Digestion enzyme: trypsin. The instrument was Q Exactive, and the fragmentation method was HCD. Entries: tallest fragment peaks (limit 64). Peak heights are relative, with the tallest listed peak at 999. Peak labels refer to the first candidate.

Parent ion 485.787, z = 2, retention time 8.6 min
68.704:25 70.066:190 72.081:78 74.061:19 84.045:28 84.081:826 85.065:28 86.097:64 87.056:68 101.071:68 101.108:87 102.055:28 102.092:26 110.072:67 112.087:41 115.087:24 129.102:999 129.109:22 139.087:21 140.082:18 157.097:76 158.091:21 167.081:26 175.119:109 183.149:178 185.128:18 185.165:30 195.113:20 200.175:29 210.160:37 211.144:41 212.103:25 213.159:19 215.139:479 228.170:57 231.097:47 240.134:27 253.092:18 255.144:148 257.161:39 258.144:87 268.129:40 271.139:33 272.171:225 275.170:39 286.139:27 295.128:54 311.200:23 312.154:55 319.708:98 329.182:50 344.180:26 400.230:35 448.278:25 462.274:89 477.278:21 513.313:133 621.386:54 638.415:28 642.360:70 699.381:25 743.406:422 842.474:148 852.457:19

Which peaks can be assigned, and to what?
y1+ +R (175.119) | y2+ +P (272.171) | y3+ +Q (400.230) | y4+ +L (513.313) | y4++ (257.161) | y5+ +E (642.360) | y6+ +T (743.406) | y7+ +V (842.474) | b2+ +KV (228.170) | y1-NH3+ (158.091) | y2-NH3+ (255.144) | b2-H2O+ (210.160) | b2-NH3+ (211.144) | a1+ (101.108) | a2+ (200.175) | p-NH3++ (477.278) | int TEL (344.180) | Imm-P (70.066) | Imm-V (72.081) | Imm-T (74.061) | Imm-E-H2O (84.045) | Imm-K-NH3 (84.081) | Imm-L/I (86.097) | Imm-Q (101.071) | Imm-E (102.055) | Imm-R-NH3 (112.087)

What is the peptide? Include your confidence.
* KVTELQPR (secure, 99%)

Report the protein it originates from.
Prostasin (PRSS8, Q16651), residues 284 to 291.

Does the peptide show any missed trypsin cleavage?
The enzyme failed to cut after K1, giving a count of 1.

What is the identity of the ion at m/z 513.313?
Identity of m/z 513.313: y4+ - the last 4 residues (LQPR), charge 1+.

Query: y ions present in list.
y1, y2, y3, y4, y5, y6 and y7.